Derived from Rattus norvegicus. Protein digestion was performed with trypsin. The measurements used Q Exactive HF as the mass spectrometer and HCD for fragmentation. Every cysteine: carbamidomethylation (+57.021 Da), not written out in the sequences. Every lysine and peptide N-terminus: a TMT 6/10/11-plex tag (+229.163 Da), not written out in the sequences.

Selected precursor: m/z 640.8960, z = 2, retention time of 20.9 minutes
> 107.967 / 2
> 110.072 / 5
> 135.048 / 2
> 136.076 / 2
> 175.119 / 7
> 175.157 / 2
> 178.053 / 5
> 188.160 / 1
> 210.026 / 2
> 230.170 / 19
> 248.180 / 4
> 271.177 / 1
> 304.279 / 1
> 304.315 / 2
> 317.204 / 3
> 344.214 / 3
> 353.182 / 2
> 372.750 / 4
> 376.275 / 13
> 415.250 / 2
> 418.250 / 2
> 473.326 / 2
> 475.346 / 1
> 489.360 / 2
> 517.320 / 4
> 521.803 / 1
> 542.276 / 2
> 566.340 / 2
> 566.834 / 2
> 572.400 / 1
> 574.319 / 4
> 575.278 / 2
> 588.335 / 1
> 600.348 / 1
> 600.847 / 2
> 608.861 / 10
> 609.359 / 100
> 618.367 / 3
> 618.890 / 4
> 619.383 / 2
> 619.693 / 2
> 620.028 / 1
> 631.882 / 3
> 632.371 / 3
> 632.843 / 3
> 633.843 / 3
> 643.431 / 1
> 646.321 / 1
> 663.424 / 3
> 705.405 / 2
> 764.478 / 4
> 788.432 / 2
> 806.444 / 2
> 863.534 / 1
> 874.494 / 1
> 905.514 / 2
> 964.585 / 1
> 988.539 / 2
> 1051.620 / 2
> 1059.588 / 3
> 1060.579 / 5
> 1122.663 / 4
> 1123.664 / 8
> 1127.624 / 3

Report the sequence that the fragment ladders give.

With a charge of 2+, the precursor at m/z 640.8960 amounts to 1279.777 Da as a neutral molecule.

For the y series, read from the C-terminus and start from water plus a proton (19.018):
y1 376.275: +357.257 = K(+229.16)
y2 475.346: +99.071 = V
y4 663.424: +188.078 = a mass that would fit G + M, or S + T
y5 764.478: +101.054 = T
y6 863.534: +99.056 = V
y7 964.585: +101.051 = T
Intact peptide (MH+) less the final y ion: 316.20 = S with the terminal +229.16

Beginning at a proton (1.007), read the b ions from the N-terminus:
b1 317.204: +316.197 = S with the terminal +229.16
b2 418.250: +101.046 = T
b3 517.320: +99.070 = V
b4 618.367: +101.047 = T
b5 705.405: +87.038 = S
b6 806.444: +101.039 = T
b7 905.514: +99.070 = V
Spacing between the final b ion and MH+ minus water: 357.26 = K(+229.16)

Assigned peptide STVTSTVK, theoretical mass 1279.775 Da.

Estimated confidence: 99%
Annotated peaks:
| m/z | ion |
|---|---|
| 376.275 | y1 |
| 475.346 | y2 |
| 663.424 | y4 |
| 764.478 | y5 |
| 863.534 | y6 |
| 964.585 | y7 |
| 317.204 | b1 |
| 418.250 | b2 |
| 517.320 | b3 |
| 618.367 | b4 |
| 705.405 | b5 |
| 806.444 | b6 |
| 905.514 | b7 |
| 600.348 | b4-H2O |
| 788.432 | b6-H2O |
| 631.882 | p-H2O²⁺ |
| 632.371 | p-NH3²⁺ |
| 230.170 | cleaved tag |